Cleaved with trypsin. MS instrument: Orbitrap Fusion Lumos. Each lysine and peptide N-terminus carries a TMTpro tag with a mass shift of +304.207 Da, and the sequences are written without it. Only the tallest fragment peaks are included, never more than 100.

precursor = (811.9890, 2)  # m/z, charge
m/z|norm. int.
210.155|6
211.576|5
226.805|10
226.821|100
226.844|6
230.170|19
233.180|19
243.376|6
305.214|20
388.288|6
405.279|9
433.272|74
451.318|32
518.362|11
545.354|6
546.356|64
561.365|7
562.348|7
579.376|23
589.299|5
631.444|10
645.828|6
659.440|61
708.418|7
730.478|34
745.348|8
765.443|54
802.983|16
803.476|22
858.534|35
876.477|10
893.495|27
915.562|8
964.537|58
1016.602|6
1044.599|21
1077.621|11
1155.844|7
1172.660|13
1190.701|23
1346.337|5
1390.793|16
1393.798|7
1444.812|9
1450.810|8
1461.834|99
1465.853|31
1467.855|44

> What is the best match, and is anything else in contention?
QLIAQGEQK 99%

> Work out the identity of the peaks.
451.318 is y1, 579.376 is y2, 708.418 is y3, 765.443 is y4, 893.495 is y5, 964.537 is y6, 1077.621 is y7, 1190.701 is y8, 433.272 is b1, 546.356 is b2, 659.440 is b3, 730.478 is b4, 858.534 is b5, 915.562 is b6, 1044.599 is b7, 1172.660 is b8, 561.365 is y2-H2O, 562.348 is y2-NH3, 876.477 is y5-NH3, 405.279 is a1, 518.362 is a2, 631.444 is a3, 1016.602 is a7, 802.983 is p-H2O++, 803.476 is p-NH3++, 305.214 is cleaved tag

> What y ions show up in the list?
y1, y2, y3, y4, y5, y6, y7 and y8.

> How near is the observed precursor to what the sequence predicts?
Error -0.9 ppm vs. calculated m/z 811.9897.

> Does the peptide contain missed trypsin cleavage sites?
The peptide contains none.

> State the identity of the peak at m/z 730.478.
What appears at m/z 730.478 is b4, namely the first 4 residues (QLIA), charge 1+.